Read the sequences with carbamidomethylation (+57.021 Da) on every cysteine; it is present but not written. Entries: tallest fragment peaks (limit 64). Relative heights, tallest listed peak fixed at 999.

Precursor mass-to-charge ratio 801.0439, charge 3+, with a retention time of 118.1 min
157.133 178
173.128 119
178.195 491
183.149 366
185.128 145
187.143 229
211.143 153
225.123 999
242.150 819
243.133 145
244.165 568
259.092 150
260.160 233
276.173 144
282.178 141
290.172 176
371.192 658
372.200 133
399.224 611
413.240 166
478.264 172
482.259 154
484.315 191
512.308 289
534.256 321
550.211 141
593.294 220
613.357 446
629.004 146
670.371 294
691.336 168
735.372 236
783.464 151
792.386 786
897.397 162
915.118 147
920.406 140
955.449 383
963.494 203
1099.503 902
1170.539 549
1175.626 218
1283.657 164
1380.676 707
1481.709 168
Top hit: (ac)-SLQYGAEETPLAGSYGAADSFPK
Estimated probability: 99%
PTMs: acetylation on the N-terminus | Elemental formula: C107H157N25O38 | Precursor error: -0.9 ppm | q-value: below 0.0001 | From protein: Ras-related GTP-binding protein C (RRAGC, Q9HB90) | Protein positions: 2-24 | Species: Homo sapiens | Observed mass: 2400.110 Da | Residues whose order the peaks leave open: S1-L2, G5-E8, P10-L11, G13-S14, S20-F21, P22-K23
Peak annotations: y2 (244.165) | y4 (478.264) | y5 (593.294) | y7 (735.372) | y8 (792.386) | y9 (955.449) | y11 (1099.503) | y12 (1170.539) | y14 (1380.676) | b2 (243.133) | b3 (371.192) | b4 (534.256) | b8 (920.406) | b2-H2O (225.123) | LA-CO internal (157.133) | PL-CO internal (183.149) | LA internal (185.128) | PL internal (211.143) | LQ internal (242.150) | EE internal (259.092) | PLA internal (282.178)

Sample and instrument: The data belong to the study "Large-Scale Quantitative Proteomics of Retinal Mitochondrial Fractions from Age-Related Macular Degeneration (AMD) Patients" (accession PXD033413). Sample: Homo sapiens. The peptides result from digestion with trypsin. Spectra were acquired on Orbitrap Fusion Lumos.